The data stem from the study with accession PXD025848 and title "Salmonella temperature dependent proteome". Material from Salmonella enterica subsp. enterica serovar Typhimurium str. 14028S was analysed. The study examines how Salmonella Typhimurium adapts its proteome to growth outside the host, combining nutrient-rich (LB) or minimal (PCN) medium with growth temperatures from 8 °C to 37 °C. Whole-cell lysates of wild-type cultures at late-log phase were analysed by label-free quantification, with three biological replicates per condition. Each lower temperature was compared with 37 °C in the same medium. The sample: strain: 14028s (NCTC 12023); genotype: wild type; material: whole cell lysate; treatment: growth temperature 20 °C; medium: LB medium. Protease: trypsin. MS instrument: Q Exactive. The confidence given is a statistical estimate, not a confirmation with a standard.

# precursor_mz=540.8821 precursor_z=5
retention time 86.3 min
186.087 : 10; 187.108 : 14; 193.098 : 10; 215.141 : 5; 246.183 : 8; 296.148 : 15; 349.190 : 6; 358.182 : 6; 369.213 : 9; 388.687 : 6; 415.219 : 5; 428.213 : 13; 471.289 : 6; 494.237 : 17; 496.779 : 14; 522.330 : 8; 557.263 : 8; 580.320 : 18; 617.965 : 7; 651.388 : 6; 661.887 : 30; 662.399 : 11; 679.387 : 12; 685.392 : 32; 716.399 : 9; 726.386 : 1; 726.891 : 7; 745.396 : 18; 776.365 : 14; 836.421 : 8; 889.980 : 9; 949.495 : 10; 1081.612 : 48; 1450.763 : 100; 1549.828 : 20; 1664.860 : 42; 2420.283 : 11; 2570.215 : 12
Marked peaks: 1450.763 = y14 | 1549.828 = y15 +V | 1664.860 = y16 +D | 494.237 = b5 | 296.148 = b6(2+) +P | 776.365 = b8 +AN | 388.687 = b8(2+) | 186.087 = GGA internal
Top hit: LHGGEPANFLDVGGGATKERVTEAFK
Reliability: 0.60
Alternatives: something unlisted (confidence 0.40)
Precursor neutral mass: 2699.374 Da